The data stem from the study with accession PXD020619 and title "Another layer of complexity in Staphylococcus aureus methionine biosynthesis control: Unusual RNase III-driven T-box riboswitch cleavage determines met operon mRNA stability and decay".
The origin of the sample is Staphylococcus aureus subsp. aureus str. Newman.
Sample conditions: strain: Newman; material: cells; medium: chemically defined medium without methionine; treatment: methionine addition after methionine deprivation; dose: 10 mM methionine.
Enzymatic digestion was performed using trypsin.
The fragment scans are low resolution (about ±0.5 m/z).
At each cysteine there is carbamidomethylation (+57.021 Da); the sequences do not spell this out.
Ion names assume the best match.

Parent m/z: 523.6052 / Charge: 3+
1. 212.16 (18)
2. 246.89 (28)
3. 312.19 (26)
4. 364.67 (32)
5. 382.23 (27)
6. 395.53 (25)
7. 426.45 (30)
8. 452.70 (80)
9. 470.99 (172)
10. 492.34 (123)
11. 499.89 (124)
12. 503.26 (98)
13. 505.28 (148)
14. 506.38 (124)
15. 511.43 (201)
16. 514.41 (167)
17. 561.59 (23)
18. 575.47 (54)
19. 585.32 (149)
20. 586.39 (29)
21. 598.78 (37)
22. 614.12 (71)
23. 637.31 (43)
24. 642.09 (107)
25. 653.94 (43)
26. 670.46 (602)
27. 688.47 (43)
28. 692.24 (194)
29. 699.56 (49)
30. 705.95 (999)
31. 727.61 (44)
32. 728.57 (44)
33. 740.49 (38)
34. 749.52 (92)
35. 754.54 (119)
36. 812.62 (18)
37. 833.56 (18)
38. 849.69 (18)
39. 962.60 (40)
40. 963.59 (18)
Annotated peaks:
| m/z | ion |
|---|---|
| 312.19 | y2 |
| 382.23 | b5-H2O |
| 470.99 | y8++ |
| 514.41 | y4 |
| 585.32 | y10++ |
| 642.09 | y11++ |
| 670.46 | y12++ |
| 705.95 | y13++ |
| 740.49 | y14-H2O++ |
| 749.52 | y14++ |
Peptide: ASAGLDNVITLSDHR (secure, 99%)
Formula: C65H109N21O24
Calculated mass: 1567.7954 Da
Explained intensity: 55%
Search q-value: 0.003
Protein match: Thiol peroxidase (tpx, P66954)
Observed mass: 1567.794 Da
Peptide ends: one end was not made by the enzyme
Stretches of unproven order: D6-N7, V8-L11, S12-D13, H14-R15